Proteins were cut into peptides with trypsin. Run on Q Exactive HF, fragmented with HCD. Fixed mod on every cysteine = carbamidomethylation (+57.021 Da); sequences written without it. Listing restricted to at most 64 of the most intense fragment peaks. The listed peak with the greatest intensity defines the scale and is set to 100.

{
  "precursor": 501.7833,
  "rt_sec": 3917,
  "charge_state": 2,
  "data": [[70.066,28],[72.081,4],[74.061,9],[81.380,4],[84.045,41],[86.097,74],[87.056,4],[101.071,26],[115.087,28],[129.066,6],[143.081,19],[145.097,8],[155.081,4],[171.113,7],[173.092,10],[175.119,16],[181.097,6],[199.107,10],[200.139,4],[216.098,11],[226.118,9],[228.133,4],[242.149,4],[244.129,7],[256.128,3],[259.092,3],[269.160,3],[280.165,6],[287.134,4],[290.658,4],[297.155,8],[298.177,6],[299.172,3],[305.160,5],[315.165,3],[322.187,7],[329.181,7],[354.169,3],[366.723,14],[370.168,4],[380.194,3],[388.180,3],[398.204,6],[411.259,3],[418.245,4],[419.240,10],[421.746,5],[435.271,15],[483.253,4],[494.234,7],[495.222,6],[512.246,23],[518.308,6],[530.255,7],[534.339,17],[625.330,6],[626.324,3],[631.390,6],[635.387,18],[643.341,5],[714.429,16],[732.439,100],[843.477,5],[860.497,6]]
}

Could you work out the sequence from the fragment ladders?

The precursor m/z of 501.7833 at charge 2+ translates to a neutral mass of 1001.552 Da.

Stepping through the y ions from the C-terminus, beginning from water plus a proton (19.018):
y1 175.119: +156.101 = R
y2 322.187: +147.068 = F
y3 419.240: +97.053 = P
y4 518.308: +99.068 = V
y5 631.390: +113.082 = L/I
Between the last y ion and the whole peptide (MH+): 371.17 = a gap, not read here

Reading, N- to C-terminus: [gap 371.17]LVPFR (unresolved stretches are given as masses). L is written for L/I.

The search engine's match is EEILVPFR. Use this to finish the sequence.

EEI accounts for the 371.17 gap (calc. 371.169).
The whole peptide comes to 1001.555 Da, against 1001.552 measured.

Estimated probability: 0.99
Assignments:
| m/z | ion |
|---|---|
| 86.097 | imm L/I |
| 84.045 | imm E-H2O |
| 70.066 | imm P |
| 175.119 | y1 |
| 419.240 | y3 |
| 322.187 | y2 |
| 518.308 | y4 |
| 631.390 | y5 |
| 305.160 | y2-NH3 |
| 72.081 | imm V |
| 259.092 | b2 |
| 354.169 | b3-H2O |
Looks chimeric with: AATATNLQPTVLFR, charge 3, m/z 501.61; its peaks: b2 143.081, b3 244.129, b4 315.165, y3 435.271, b6 530.255, y4 534.339, y5 635.387, b7 643.341, y6 732.439, y7 860.497